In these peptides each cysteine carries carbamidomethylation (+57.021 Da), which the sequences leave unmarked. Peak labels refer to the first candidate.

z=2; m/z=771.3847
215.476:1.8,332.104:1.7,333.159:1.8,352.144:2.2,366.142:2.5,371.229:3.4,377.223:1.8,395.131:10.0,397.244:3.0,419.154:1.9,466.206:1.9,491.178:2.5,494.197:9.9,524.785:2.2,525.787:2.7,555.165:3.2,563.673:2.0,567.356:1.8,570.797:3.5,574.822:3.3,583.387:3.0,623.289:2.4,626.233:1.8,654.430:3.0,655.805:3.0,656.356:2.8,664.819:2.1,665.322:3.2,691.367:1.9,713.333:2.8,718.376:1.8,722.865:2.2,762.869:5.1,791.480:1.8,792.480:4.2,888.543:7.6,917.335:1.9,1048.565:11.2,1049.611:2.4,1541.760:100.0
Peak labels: 583.387 = y5, 654.430 = y6 +A, 791.480 = y7 +H, 888.543 = y8 +P, 1048.565 = y9 +C, 524.785 = y9^2, 691.367 = y12^2 +AYV, 395.131 = b3 +CAY, 494.197 = b4 +V, 655.805 = b11-NH3^2, 466.206 = a4, 762.869 = p-NH3^2, 1541.760 = p
Candidate: CAYVCPHAVIRPV 99%
Modified residues: only the fixed ones | Calculated monoisotopic mass: 1540.7643 Da | Share of listed intensity explained: 71% | Backbone bonds with an ion: 7 of 12 | Measured neutral mass: 1540.755 Da | Cleavage: one end was not made by the enzyme | Stretches of unproven order: A2-Y3, V9-V13

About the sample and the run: For digestion, trypsin was used.